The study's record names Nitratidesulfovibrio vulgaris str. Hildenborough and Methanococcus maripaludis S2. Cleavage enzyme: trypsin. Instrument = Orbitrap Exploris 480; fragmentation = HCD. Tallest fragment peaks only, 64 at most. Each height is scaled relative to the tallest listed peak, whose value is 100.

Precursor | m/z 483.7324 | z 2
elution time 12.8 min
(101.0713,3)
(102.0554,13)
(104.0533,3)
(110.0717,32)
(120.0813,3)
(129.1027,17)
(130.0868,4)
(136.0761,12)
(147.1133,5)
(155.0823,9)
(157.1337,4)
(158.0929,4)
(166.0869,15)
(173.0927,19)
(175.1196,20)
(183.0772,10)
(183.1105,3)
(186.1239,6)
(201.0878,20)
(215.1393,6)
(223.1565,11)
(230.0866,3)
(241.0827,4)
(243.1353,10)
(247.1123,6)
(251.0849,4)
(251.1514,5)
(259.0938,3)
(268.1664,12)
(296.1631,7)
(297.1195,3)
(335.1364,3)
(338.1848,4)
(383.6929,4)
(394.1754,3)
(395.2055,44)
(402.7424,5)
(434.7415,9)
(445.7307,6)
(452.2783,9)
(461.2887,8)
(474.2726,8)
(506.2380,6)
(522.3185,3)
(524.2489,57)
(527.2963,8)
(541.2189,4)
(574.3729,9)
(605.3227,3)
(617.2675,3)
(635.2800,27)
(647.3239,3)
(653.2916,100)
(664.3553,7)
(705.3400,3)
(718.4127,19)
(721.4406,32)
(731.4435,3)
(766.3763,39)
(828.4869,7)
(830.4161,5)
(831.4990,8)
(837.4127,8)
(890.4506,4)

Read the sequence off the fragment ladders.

From precursor m/z 483.7324 and charge 2+, the neutral mass comes to 965.450 Da.

y-ion series, C-terminus onward, starting at 19.018 (water plus a proton):
y1 175.1196: +156.1018 = R
y2 338.1848: +163.0652 = Y
y3 395.2055: +57.0207 = G
y4 524.2489: +129.0434 = E
y5 653.2916: +129.0427 = E
y6 766.3763: +113.0847 = L/I
y7 837.4127: +71.0364 = A
Remaining mass between the last y ion and MH+: 129.04 = E

The match is EAIEEGYR (calculated mass 965.445 Da). Telling L from I takes more than these masses.

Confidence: 99%
Marked peaks: 102.0554 -> a1+, 136.0761 -> imm Y, 158.0929 -> y1-NH3+, 173.0927 -> a2+, 175.1196 -> y1+, 183.0772 -> b2-H2O+, 201.0878 -> b2+, 215.1393 -> int(IE-CO), 241.0827 -> int(EE-H2O), 243.1353 -> int(IE), 259.0938 -> int(EE), 296.1631 -> b3-H2O+, 338.1848 -> y2+, 383.6929 -> y6++, 395.2055 -> y3+, 506.2380 -> y4-H2O+, 524.2489 -> y4+, 635.2800 -> y5-H2O+, 653.2916 -> y5+, 766.3763 -> y6+, 837.4127 -> y7+